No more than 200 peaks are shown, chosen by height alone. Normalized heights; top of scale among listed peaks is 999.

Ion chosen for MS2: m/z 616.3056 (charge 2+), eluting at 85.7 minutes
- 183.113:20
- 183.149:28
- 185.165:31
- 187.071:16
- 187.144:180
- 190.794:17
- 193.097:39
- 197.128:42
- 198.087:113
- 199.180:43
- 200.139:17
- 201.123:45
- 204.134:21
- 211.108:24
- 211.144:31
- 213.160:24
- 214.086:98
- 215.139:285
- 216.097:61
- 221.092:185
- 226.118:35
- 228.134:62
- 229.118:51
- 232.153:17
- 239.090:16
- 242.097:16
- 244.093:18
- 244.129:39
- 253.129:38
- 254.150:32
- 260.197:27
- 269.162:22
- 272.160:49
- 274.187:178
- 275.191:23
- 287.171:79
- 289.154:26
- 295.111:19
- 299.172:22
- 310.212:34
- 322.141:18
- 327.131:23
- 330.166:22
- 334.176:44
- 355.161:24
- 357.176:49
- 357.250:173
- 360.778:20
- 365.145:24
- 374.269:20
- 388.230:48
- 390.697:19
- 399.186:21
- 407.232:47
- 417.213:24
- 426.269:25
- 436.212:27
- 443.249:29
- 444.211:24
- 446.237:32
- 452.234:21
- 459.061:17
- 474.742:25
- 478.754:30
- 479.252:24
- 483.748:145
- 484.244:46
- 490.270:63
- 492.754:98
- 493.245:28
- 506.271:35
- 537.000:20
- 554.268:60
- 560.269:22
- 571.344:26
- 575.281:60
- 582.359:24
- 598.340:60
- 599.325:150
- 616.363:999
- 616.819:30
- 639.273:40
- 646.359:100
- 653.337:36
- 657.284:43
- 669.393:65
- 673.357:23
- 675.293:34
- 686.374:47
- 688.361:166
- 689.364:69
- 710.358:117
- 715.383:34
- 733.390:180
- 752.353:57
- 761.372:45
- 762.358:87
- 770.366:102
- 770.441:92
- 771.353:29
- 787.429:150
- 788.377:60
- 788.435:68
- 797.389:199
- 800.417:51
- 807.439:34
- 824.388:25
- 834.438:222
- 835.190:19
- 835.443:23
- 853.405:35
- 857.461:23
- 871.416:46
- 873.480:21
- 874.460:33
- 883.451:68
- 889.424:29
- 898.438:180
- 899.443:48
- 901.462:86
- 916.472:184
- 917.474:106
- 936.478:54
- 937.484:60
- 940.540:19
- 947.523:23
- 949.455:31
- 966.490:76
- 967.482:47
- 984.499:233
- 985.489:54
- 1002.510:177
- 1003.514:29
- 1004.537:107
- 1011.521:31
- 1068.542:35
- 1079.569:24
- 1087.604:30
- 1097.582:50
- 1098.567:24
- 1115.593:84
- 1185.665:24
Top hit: YGLTSGVM[+15.9949]M[+15.9949]IK
Estimated probability: 99%
Mods: oxidation on M8 and oxidation on M9 | Formula: C53H90N12O17S2 | Monoisotopic mass: 1230.5988 Da | Share of listed intensity explained: 18% | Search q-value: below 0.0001 | Source protein: Diaminopimelate decarboxylase (lysA, Q8KCP2) | Protein's organism: Chlorobaculum tepidum | Residues whose order the peaks leave open: I10-K11
What each peak is: 260.197 -> y2 | 407.232 -> y3 | 554.268 -> y4 | 653.337 -> y5 | 710.358 -> y6 | 797.389 -> y7 | 898.438 -> y8 | 1011.521 -> y9 | 1068.542 -> y10 | 221.092 -> b2 | 334.176 -> b3 | 490.270 -> y4-CH4SO | 646.359 -> y6-CH4SO | 733.390 -> y7-CH4SO | 834.438 -> y8-CH4SO | 947.523 -> y9-CH4SO | 417.213 -> b4-H2O | 193.097 -> a2 | 835.443 -> y8-CH4SO 13C | 899.443 -> y8 13C
Likely interfering peptide: ASGVEVIEGDVR/2 at m/z 615.82, with 216.097 -> b3 | 274.187 -> y2 | 444.211 -> b5 | 446.237 -> y4 | 575.281 -> y5 | 688.361 -> y6 | 787.429 -> y7 | 916.472 -> y8

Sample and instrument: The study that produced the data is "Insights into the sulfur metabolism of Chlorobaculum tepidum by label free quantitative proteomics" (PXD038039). Biological source: Chlorobaculum tepidum TLS. Recorded for this sample: material: whole cell lysate; time: 40 hours post incubation. The peptides result from digestion with trypsin. Fragmentation: HCD.